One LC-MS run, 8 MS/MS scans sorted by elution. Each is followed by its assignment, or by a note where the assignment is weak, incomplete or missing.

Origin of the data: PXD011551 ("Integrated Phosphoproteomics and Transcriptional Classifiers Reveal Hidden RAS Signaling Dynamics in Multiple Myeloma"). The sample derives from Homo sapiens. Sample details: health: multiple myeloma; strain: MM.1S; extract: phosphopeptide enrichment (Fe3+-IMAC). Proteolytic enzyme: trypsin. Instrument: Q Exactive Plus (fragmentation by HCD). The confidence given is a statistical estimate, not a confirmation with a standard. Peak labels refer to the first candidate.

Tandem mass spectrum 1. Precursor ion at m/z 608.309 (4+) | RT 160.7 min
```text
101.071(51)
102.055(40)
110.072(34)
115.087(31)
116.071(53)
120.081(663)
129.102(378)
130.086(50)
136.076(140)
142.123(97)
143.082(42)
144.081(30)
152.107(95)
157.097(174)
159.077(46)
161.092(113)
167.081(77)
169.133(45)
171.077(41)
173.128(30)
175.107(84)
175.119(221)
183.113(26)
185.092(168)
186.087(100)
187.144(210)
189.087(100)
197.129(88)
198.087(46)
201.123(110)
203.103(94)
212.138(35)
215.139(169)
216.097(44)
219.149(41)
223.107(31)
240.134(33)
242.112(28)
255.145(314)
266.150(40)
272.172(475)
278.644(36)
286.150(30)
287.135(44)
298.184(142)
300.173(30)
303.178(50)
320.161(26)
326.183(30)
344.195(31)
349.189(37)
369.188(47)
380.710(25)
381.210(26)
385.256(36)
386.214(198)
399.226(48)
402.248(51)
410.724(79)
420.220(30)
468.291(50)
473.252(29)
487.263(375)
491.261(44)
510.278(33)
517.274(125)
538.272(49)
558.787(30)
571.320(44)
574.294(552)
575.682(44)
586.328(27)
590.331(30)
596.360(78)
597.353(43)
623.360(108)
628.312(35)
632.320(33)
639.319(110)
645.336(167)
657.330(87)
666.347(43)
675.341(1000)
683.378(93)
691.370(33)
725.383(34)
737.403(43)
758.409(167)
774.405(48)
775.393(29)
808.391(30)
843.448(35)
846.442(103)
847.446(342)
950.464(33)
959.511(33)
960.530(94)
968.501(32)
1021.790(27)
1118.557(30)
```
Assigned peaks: 175.119 -> y1, 272.172 -> y2, 386.214 -> y3, 487.263 -> y4, 574.294 -> y5, 675.341 -> y6, 774.405 -> y7, 215.139 -> b2, 255.145 -> y2-NH3, 369.188 -> y3-NH3, 278.644 -> y5-H2O++, 657.330 -> y6-H2O, 1118.557 -> y11-H2O, 197.129 -> b2-H2O, 399.226 -> b4-H2O, 683.378 -> b7-H2O, 968.501 -> b10-H3PO4, 187.144 -> a2, 159.077 -> internal TG, 161.092 -> internal TS-CO, 171.077 -> internal TS-H2O, 173.128 -> internal VT-CO, 175.107 -> internal TT-CO, 183.113 -> internal VT-H2O, 185.092 -> internal TT-H2O, 186.087 -> internal GQ, 189.087 -> internal TS, 198.087 -> internal TN-H2O, 201.123 -> internal VT, 203.103 -> internal TT, 216.097 -> internal TN, 287.135 -> internal TGQ, 344.195 -> internal KGAS, 101.071 -> Imm-Q, 120.081 -> Imm-F
Candidate: LTTTGQVTS(ph)PVKGASFVTSTNPR selected as M+1 - doubtful, 35%; alternatively LTTTGQVTSPVKGAS(ph)FVTSTNPR selected as M+1 - doubtful, 25%; alternatively LTT(ph)TGQVTSPVKGASFVTSTNPR selected as M+1 - doubtful, 10%; alternatively LTTT(ph)GQVTSPVKGASFVTSTNPR selected as M+1 - doubtful, 10%
Too few site-determining ions to place the modification firmly.

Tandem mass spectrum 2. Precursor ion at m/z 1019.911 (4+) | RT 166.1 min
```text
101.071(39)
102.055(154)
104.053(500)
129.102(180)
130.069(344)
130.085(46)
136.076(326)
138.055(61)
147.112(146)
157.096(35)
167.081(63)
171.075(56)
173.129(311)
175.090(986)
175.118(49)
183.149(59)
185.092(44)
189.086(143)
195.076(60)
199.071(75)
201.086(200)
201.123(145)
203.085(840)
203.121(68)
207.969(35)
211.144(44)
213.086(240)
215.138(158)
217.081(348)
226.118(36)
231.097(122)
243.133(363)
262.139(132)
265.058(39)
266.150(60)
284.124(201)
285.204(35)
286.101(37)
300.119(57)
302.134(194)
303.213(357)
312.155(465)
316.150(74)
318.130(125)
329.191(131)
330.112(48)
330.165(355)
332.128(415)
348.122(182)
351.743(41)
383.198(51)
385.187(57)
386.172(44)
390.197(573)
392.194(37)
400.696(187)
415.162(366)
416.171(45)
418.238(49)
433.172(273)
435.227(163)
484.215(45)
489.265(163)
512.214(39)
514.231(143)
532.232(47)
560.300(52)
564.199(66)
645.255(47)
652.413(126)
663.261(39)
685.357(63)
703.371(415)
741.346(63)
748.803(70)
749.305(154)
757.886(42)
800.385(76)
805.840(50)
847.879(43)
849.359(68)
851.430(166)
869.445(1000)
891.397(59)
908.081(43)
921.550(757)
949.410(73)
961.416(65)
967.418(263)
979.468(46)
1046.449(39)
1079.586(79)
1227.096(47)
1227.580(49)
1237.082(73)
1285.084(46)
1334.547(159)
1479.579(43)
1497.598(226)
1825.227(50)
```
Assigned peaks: 147.112 -> y1, 390.197 -> y3, 217.081 -> b2, 318.130 -> b3, 129.102 -> y1-H2O, 130.085 -> y1-NH3, 130.069 -> y2-NH3++, 199.071 -> b2-H2O, 300.119 -> b3-H2O, 189.086 -> a2, 101.071 -> Imm-Q, 102.055 -> Imm-E, 104.053 -> Imm-M
Candidate: TDTDSSMERVSPSTC(cam)C(cam)SEN(deam)NQEDC(cam)DLANSGPLQNEK - doubtful, 10%; alternatively TDTDSSMERVSPSTC(cam)C(cam)SENN(deam)QEDC(cam)DLANSGPLQNEK - doubtful, 10%; alternatively TDTDSSMERVSPSTC(cam)C(cam)SENNQEDC(cam)DLAN(deam)SGPLQNEK - doubtful, 5%

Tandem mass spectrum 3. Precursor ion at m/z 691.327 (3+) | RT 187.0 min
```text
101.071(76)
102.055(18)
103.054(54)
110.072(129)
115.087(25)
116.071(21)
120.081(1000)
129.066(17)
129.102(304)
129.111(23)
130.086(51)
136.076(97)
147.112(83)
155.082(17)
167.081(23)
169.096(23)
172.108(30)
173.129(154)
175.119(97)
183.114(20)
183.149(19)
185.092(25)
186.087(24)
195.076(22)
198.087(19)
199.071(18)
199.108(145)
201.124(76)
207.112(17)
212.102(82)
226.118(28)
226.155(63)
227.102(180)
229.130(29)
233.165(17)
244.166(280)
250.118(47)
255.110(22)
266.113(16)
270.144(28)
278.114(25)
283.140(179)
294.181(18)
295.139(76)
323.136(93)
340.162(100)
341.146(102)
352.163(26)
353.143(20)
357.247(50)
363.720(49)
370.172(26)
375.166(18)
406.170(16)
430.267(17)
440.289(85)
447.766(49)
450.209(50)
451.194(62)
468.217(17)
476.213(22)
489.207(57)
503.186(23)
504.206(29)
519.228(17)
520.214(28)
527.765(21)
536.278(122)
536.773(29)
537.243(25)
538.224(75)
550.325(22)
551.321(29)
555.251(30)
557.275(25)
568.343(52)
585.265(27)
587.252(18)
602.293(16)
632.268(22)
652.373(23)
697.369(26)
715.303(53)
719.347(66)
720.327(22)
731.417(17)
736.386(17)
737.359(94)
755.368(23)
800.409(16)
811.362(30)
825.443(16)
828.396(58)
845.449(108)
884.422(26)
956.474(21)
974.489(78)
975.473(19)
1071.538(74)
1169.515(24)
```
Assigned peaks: 147.112 -> y1, 244.166 -> y2, 357.247 -> y3, 1169.515 -> y9, 585.265 -> y9++, 186.087 -> b2, 283.140 -> b3, 340.162 -> b4, 468.217 -> b5, 555.251 -> b6, 755.368 -> b8, 129.102 -> y1-H2O, 130.086 -> y1-NH3, 226.155 -> y2-H2O, 440.289 -> y4-H3PO4, 568.343 -> y5-H3PO4, 731.417 -> y6-H3PO4, 845.449 -> y7-H3PO4, 974.489 -> y8-H3PO4, 1071.538 -> y9-H3PO4, 536.278 -> y9-H3PO4++, 266.113 -> b3-NH3, 323.136 -> b4-NH3, 450.209 -> b5-H2O, 451.194 -> b5-NH3, 537.243 -> b6-H2O, 538.224 -> b6-NH3, 737.359 -> b8-H2O, 884.422 -> b9-H2O, 101.071 -> a1, 155.082 -> internal GP, 173.129 -> internal SL-CO, 183.114 -> internal SL-H2O, 199.108 -> internal PE-CO, 201.124 -> internal SL, 212.102 -> internal GPG, 227.102 -> internal PE, 250.118 -> internal NY-CO, 278.114 -> internal NY, 341.146 -> internal PEN, 370.172 -> internal PGQS, 406.170 -> internal NYQ, 504.206 -> internal PENY, 520.214 -> internal QT(ph)LP, 632.268 -> internal PENYQ, 102.055 -> Imm-E, 120.081 -> Imm-F, 136.076 -> Imm-Y
Candidate: QGPGQSLSFPENYQT(ph)LPK selected as M+1 - confident, 99%

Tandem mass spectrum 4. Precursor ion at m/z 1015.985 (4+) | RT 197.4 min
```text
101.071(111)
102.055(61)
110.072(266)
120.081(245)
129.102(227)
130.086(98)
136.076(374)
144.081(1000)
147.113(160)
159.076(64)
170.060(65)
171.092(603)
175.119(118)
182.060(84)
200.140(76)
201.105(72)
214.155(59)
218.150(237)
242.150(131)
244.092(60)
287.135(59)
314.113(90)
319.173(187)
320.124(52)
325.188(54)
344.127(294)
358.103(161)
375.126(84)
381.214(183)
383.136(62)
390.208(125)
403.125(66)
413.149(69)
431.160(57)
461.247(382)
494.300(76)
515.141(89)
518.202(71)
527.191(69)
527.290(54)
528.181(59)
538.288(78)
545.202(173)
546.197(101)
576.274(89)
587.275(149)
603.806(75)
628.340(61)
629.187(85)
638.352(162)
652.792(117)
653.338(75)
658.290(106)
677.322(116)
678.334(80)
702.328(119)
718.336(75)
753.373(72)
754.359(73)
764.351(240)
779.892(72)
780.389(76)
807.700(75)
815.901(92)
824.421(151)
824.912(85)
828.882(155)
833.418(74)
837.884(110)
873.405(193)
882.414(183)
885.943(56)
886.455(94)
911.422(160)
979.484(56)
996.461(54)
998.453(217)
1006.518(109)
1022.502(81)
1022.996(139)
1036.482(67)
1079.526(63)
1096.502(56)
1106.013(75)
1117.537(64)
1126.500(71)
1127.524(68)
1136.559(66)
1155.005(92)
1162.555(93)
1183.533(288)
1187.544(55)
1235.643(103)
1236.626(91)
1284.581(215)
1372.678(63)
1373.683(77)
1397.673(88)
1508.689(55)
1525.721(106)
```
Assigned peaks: 175.119 -> y1, 319.173 -> y3, 390.208 -> y4, 461.247 -> y5, 576.274 -> y6, 677.322 -> y7, 764.351 -> y8, 911.422 -> y9, 998.453 -> y10, 1126.500 -> y11, 1183.533 -> y12, 1284.581 -> y13, 1397.673 -> y14, 1525.721 -> y15, 1036.482 -> b9, 587.275 -> b10++, 652.792 -> b11++, 702.328 -> b12++, 882.414 -> b16++, 996.461 -> b18++, 1155.005 -> b21++, 1508.689 -> y15-NH3, 754.359 -> y15-H2O++, 527.290 -> b5-H3PO4, 628.340 -> b6-H3PO4, 538.288 -> b10-H3PO4++, 603.806 -> b11-H3PO4++, 653.338 -> b12-H3PO4++, 837.884 -> b15-H2O++, 833.418 -> b16-H3PO4++, 873.405 -> b16-H2O++, 1106.013 -> b21-H3PO4++, 1162.555 -> b22-H3PO4++, 287.135 -> internal TGQ, 344.127 -> internal PMD, 431.160 -> internal PMDS, 101.071 -> Imm-Q, 110.072 -> Imm-H, 120.081 -> Imm-F
Candidate: IRS(ph)TSTPNVHMVSTTAPMDSN(deam)LIQLTGQSFSTDAAGSR selected as M+1 - tentative, 55%; alternatively IRSTST(ph)PNVHMVSTTAPMDSNLIQLTGQSFSTDAAGSR selected as M+2 - doubtful, 15%; alternatively IRSTS(ph)TPNVHMVSTTAPMDSNLIQLTGQSFSTDAAGSR selected as M+2 - doubtful, 10%; alternatively IRS(ph)TSTPNVHMVSTTAPMDSNLIQLTGQSFSTDAAGSR selected as M+2 - doubtful, 5%

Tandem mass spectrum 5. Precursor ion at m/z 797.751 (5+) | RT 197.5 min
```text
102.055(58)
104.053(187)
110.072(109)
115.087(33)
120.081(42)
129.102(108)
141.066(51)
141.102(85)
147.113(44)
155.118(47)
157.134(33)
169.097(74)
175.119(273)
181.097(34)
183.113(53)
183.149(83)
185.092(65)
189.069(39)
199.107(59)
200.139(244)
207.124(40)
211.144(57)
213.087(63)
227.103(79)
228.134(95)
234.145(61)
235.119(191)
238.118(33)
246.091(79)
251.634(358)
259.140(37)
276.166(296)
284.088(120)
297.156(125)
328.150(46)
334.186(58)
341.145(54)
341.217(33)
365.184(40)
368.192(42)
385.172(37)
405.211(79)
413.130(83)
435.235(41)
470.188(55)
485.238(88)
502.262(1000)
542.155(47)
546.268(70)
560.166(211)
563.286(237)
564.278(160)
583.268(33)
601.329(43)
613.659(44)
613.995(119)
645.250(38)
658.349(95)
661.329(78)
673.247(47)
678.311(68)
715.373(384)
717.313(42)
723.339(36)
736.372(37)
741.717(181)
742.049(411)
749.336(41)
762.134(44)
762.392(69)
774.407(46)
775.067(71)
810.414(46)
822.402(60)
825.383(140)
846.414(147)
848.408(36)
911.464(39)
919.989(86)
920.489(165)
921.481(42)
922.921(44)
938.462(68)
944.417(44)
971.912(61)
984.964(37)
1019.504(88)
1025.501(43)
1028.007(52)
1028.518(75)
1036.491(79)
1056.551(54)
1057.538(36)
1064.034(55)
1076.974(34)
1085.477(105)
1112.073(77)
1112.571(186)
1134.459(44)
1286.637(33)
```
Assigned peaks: 175.119 -> y1, 276.166 -> y2, 405.211 -> y3, 502.262 -> y4, 251.634 -> y4++, 601.329 -> y5, 658.349 -> y6, 715.373 -> y7, 846.414 -> y8, 1056.551 -> y10, 1286.637 -> y12, 810.414 -> y15++, 228.134 -> b2, 259.140 -> y2-NH3, 485.238 -> y4-NH3, 297.156 -> b3-H3PO4, 368.192 -> b4-H3PO4, 1134.459 -> b22-H3PO4++, 200.139 -> a2, 246.091 -> internal MGG, 328.150 -> internal TEP, 334.186 -> internal PHV, 435.235 -> internal PHVT, 564.278 -> internal PHVTE, 661.329 -> internal PHVTEP, 102.055 -> Imm-E, 104.053 -> Imm-M, 110.072 -> Imm-H
Candidate: NIS(ph)AGS(ph)LGSLLGHHHGQGAES(ph)DPHVTEPLMGGVPETR - doubtful, 30%; alternatively NIS(ph)AGSLGS(ph)LLGHHHGQGAES(ph)DPHVTEPLMGGVPETR - doubtful, 25%; alternatively NIS(ph)AGS(ph)LGS(ph)LLGHHHGQGAESDPHVTEPLMGGVPETR - doubtful, 20%; alternatively NISAGS(ph)LGS(ph)LLGHHHGQGAES(ph)DPHVTEPLMGGVPETR - doubtful, 10%
Too few site-determining ions to place the modification firmly.

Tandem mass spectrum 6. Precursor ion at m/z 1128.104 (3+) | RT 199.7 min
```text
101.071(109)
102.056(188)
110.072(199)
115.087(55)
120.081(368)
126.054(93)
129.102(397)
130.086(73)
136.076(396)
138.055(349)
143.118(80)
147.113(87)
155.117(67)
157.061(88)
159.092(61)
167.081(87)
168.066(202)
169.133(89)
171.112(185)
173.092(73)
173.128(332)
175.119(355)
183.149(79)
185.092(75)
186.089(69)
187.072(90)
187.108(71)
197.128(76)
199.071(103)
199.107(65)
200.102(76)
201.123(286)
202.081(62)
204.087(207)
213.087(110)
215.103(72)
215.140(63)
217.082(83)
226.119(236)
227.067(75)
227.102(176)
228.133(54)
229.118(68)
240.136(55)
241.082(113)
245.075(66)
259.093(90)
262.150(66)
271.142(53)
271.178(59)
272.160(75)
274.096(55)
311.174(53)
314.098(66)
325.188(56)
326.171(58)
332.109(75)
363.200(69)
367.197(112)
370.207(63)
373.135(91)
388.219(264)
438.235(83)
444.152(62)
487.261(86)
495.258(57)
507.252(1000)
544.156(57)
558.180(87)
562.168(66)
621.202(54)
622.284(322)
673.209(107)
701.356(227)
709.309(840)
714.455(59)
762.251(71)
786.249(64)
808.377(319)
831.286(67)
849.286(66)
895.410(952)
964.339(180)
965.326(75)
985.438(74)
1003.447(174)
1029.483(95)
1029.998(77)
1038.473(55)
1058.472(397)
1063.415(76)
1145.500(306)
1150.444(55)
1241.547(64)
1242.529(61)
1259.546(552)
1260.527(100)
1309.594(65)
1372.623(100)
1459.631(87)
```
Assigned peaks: 175.119 -> y1, 262.150 -> y2, 363.200 -> y3, 507.252 -> y5, 622.284 -> y6, 709.309 -> y7, 808.377 -> y8, 895.410 -> y9, 1058.472 -> y10, 1145.500 -> y11, 1259.546 -> y12, 1372.623 -> y13, 621.202 -> b6, 964.339 -> b9, 1063.415 -> b10, 1241.547 -> y12-H2O, 1242.529 -> y12-NH3, 157.061 -> b2-H2O, 373.135 -> b4-H2O, 173.128 -> internal SI-CO, 187.072 -> internal DA, 187.108 -> internal SV, 199.071 -> internal SE-H2O, 201.123 -> internal SI, 202.081 -> internal NS, 215.103 -> internal DV, 217.082 -> internal SE, 227.067 -> internal ED-H2O, 228.133 -> internal IN, 229.118 -> internal DL, 245.075 -> internal ED, 272.160 -> internal ASI, 314.098 -> internal SED-H2O, 332.109 -> internal SED, 102.056 -> Imm-E, 120.081 -> Imm-F, 136.076 -> Imm-Y
Candidate: SSSEDDDLDVES(ph)DFDDASINSYSVSDGSTSR selected as M+1 - leaning, 80%; alternatively SSSEDDDLDVESDFDDAS(ph)INSYSVSDGSTSR selected as M+1 - doubtful, 20%
Too few site-determining ions to place the modification firmly.

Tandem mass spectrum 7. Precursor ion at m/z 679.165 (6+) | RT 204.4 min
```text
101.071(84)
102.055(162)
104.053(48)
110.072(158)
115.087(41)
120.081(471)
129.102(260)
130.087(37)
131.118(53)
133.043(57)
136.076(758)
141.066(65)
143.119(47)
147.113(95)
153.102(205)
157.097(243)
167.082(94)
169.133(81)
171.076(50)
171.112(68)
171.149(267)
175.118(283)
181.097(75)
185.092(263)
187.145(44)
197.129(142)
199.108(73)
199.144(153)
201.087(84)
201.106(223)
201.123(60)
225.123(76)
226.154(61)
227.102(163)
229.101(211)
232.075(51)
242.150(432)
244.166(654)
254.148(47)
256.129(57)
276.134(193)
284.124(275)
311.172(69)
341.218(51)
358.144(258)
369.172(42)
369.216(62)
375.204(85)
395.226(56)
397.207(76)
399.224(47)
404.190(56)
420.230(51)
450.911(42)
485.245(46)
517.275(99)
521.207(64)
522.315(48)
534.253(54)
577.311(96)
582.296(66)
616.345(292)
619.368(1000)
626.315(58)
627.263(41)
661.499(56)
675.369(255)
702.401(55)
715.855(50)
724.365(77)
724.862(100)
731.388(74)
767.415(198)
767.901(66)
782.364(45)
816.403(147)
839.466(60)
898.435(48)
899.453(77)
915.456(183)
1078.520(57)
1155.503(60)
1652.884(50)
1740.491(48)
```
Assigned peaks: 175.118 -> y1, 522.315 -> y4, 619.368 -> y5, 724.365 -> y12++, 816.403 -> y14++, 242.150 -> b2, 517.275 -> b4, 616.345 -> b5, 899.453 -> b8, 702.401 -> y6-H3PO4, 782.364 -> y6-H2O, 839.466 -> y7-H3PO4, 420.230 -> y7-H3PO4++, 577.311 -> y10-H3PO4++, 675.369 -> y12-H3PO4++, 715.855 -> y12-NH3++, 767.415 -> y14-H3PO4++, 225.123 -> b2-NH3, 143.119 -> internal GL-CO, 157.097 -> internal SP-CO, 167.082 -> internal SP-H2O, 169.133 -> internal VP-CO, 171.112 -> internal GL, 181.097 -> internal PT-H2O, 185.092 -> internal SP, 197.129 -> internal VP, 199.108 -> internal PT, 201.106 -> internal PM-CO, 201.123 -> internal SL, 227.102 -> internal PE, 229.101 -> internal PM, 232.075 -> internal C(cam)A, 276.134 -> internal QF, 284.124 -> internal PEG, 311.172 -> internal PVN, 358.144 -> internal PME, 375.204 -> internal FQV, 397.207 -> internal PEGL, 399.224 -> internal SPTL, 404.190 -> internal QFQ, 521.207 -> internal PMEY, 101.071 -> Imm-Q, 102.055 -> Imm-E, 104.053 -> Imm-M, 110.072 -> Imm-H, 120.081 -> Imm-F, 133.043 -> Imm-C(cam), 136.076 -> Imm-Y, 724.862 -> y12++ M+1
Candidate: LQFQVPEGLC(cam)ASSPTLTSPMEYPSPVNSLHT(ph)PPLHR selected as M+2 - fairly confident, 90%

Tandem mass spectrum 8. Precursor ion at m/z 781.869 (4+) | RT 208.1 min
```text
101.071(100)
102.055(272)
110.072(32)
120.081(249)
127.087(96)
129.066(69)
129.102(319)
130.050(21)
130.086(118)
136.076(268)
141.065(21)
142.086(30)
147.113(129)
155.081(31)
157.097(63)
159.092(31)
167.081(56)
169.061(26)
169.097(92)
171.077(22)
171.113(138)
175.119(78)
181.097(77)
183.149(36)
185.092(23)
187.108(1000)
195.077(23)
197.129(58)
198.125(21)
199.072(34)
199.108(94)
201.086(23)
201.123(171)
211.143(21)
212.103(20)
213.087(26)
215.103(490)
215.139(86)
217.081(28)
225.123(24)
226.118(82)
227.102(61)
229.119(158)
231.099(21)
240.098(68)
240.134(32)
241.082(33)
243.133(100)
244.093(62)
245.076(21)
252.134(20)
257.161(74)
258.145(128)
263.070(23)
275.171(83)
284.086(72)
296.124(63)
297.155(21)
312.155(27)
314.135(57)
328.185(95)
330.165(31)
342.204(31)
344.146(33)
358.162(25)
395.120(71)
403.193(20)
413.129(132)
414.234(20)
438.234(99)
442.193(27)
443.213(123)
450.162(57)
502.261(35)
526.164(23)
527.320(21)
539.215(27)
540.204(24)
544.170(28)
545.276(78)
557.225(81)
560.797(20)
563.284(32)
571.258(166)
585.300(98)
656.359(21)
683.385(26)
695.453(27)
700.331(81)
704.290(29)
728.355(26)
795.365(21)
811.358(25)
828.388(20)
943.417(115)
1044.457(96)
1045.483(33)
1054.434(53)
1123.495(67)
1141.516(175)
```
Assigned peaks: 147.113 -> y1, 275.171 -> y2, 438.234 -> y3, 585.300 -> y4, 700.331 -> y5, 828.388 -> y6, 943.417 -> y7, 1044.457 -> y8, 1141.516 -> y9, 571.258 -> y9++, 215.103 -> b2, 328.185 -> b3, 443.213 -> b4, 129.102 -> y1-H2O, 130.086 -> y1-NH3, 257.161 -> y2-H2O, 258.145 -> y2-NH3, 811.358 -> y6-NH3, 1123.495 -> y9-H2O, 187.108 -> a2, 157.097 -> internal GV, 171.113 -> internal PT-CO, 181.097 -> internal PT-H2O, 199.072 -> internal TD-H2O, 199.108 -> internal PT, 201.123 -> internal TV, 215.139 -> internal IE-CO, 217.081 -> internal TD, 225.123 -> internal IE-H2O, 227.102 -> internal EP, 229.119 -> internal LD, 243.133 -> internal IE, 244.093 -> internal DQ, 296.124 -> internal PTD-H2O, 314.135 -> internal PTD, 342.204 -> internal LDI, 358.162 -> internal DIE, 414.234 -> internal KGVE, 442.193 -> internal PTDQ, 704.290 -> internal PTDQDF, 101.071 -> Imm-Q, 102.055 -> Imm-E, 120.081 -> Imm-F, 136.076 -> Imm-Y
Candidate: DVLDIEQFS(ph)TVKGVELEPTDQDFYQK selected as M+1 - leaning, 65%; alternatively DVLDIEQFST(ph)VKGVELEPTDQDFYQK selected as M+1 - doubtful, 30%
Too few site-determining ions to place the modification firmly.